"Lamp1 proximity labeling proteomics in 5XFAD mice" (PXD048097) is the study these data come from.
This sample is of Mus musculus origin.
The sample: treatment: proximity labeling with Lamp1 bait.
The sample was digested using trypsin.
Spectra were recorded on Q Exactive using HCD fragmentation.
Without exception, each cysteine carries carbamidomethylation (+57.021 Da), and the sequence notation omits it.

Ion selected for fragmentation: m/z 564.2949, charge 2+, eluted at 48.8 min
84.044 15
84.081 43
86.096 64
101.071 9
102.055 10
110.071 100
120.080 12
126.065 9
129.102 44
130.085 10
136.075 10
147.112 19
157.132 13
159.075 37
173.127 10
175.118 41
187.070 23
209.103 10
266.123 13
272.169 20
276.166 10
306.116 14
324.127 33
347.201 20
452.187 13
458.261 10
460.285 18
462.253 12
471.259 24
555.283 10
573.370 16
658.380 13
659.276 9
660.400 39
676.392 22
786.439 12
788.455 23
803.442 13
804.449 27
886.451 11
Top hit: no peptide assigned